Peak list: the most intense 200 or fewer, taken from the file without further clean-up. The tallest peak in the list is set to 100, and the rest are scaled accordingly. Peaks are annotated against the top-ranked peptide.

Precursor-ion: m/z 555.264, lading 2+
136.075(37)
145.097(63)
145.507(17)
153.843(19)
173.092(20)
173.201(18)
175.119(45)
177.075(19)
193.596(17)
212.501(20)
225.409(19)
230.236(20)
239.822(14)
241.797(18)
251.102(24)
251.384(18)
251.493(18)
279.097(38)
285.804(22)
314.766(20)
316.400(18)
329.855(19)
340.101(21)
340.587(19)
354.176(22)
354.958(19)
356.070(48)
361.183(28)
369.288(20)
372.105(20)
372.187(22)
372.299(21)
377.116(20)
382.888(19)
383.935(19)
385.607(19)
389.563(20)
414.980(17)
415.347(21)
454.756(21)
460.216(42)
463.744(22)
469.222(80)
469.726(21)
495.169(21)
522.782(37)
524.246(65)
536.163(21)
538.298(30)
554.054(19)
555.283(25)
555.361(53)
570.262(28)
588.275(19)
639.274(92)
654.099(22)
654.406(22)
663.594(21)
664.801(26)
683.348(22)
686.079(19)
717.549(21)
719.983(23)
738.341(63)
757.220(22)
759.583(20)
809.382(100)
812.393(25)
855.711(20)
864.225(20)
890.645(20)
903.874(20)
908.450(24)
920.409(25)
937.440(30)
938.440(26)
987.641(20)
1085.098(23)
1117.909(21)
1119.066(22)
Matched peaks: 136.075 (Y immonium), 145.097 (a2), 173.092 (b2), 175.119 (y1), 354.176 (b4-H2O), 361.183 (y3), 372.187 (b4), 460.216 (y8-H2O^2), 469.222 (y8^2), 469.726 (y8^2 13C), 524.246 (y4), 639.274 (y5), 738.341 (y6), 809.382 (y7), 920.409 (y8-NH3), 937.440 (y8), 938.440 (y8 13C)
Peptide call: TAQAVDYADR
Confidence in the match: firm
Mods: none | Formula: C46H72N14O18 | Calculated monoisotopic mass: 1108.5149 Da | Intensity explained: 36% | Cleavages seen: 7 of 9 | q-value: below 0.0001 | Protein's organism: Chlamydomonas reinhardtii | Observed mass: 1108.513 Da

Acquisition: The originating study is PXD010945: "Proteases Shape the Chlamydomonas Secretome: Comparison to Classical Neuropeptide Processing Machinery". The sample is from Chlamydomonas reinhardtii. The digestion used trypsin. Measurements were performed with Orbitrap Fusion as the instrument.